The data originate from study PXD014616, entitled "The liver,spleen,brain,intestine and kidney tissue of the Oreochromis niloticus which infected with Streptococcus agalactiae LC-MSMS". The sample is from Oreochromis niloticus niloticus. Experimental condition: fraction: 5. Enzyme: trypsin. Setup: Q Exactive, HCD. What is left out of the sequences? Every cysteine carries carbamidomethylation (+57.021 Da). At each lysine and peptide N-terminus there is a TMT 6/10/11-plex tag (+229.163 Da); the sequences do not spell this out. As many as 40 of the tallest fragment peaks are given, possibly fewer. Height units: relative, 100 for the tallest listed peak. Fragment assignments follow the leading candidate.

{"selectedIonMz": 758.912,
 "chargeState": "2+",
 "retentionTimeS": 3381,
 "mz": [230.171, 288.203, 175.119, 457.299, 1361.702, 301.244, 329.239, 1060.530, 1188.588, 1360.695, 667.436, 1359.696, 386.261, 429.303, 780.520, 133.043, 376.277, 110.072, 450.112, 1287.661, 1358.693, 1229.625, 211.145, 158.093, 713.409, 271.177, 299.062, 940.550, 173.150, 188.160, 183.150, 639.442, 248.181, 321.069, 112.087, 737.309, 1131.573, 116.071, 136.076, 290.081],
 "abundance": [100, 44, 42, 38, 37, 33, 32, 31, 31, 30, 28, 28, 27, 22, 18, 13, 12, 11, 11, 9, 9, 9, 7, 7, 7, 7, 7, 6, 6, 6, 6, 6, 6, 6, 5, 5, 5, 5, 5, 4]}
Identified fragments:
175.119,y1+
288.203,y2+
737.309,y5+
1060.530,y8+
1131.573,y9+
1188.588,y10+
329.239,b1+
386.261,b2+
457.299,b3+
667.436,b5+
780.520,b6+
940.550,b7+
1229.625,b9+
158.093,y1-NH3+
271.177,y2-NH3+
301.244,a1+
429.303,a3+
639.442,a5+
183.150,PL-CO internal
211.145,PL internal
290.081,CE internal
321.069,CC internal
450.112,CCE internal
112.087,imm(R-NH3)
133.043,imm(C(cam))
230.171,cleaved tag
Call: VGAPLICCEIR - 99%
Chemical formula: C62[13C]4H114N17[15N]O18S2
Calculated monoisotopic mass: 1515.8104 Da
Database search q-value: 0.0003
Protein match: long-chain-fatty-acid--CoA ligase (ACSL4, A0A669B2N7)
Taxon: Oreochromis niloticus
Residues whose order the peaks leave open: P4-L5, C8-E9